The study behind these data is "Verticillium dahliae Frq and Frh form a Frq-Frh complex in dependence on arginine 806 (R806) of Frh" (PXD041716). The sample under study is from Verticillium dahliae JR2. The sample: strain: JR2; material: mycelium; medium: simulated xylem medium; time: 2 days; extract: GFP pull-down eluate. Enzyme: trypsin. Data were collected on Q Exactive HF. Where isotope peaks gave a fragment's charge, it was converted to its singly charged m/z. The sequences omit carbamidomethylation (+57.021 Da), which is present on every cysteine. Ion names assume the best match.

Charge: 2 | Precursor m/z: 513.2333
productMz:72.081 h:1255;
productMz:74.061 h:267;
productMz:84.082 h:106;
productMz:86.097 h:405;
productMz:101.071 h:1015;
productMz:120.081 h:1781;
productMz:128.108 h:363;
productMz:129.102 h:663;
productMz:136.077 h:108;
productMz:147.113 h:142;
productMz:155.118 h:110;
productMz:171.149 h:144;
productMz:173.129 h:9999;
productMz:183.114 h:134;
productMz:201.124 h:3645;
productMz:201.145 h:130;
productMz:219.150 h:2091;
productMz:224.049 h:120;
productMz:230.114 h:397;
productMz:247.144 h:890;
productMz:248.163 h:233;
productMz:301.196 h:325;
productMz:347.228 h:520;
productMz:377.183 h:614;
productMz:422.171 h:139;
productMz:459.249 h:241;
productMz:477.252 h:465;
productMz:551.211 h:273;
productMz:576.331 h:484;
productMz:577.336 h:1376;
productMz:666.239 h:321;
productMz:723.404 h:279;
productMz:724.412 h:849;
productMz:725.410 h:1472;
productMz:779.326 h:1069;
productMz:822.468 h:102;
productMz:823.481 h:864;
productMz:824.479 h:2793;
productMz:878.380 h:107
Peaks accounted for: {"y1+": 147.113, "y3+": 422.171, "y4+": 551.211, "y5+": 666.239, "y6+": 779.326, "y7+": 878.380, "b2+": 247.144, "y1-H2O+": 129.102, "a2+": 219.150, "V immonium": 72.081, "K-NH3 immonium": 84.082, "L/I immonium": 86.097, "F immonium": 120.081}
Assignment: FVLDECDK (prob. 0.95)
Precursor error: -1.5 ppm
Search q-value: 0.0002
Stretches of unproven order: C6-D7